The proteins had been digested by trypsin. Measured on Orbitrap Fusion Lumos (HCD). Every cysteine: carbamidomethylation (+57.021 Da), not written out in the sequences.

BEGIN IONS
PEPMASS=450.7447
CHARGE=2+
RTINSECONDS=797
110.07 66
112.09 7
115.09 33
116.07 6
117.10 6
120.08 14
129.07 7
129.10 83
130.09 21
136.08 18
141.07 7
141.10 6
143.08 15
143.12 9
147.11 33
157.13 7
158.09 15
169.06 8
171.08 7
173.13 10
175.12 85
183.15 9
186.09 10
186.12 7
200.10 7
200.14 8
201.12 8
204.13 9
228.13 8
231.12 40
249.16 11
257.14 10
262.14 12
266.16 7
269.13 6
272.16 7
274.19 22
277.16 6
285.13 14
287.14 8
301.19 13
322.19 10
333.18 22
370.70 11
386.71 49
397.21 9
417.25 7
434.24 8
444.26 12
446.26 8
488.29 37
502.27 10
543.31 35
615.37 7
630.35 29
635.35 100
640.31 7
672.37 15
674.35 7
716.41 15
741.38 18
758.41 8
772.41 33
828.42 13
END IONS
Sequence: AAQSPLADK (confident, 99%)
Modifications: none | Calculated monoisotopic mass: 899.4712 Da | Mass error: +4.0 ppm | Stretches of unproven order: none
Peak identities: 115.09: a2+, 129.10: y1-H2O+, 130.09: y1-NH3+, 143.08: b2+, 147.11: y1+, 262.14: y2+, 269.13: internal-AQS-H2O, 272.16: y5++, 287.14: internal-AQS, 333.18: y3+, 370.70: y7-H2O++, 397.21: internal-PLAD, 446.26: y4+, 543.31: y5+, 630.35: y6+, 741.38: y7-NH3+, 758.41: y7+
Probably co-isolated: KHFALER [z=2] - 175.12: y1+, 266.16: b2+, 417.25: y3+, 488.29: y4+, 635.35: y5+, 772.41: y6+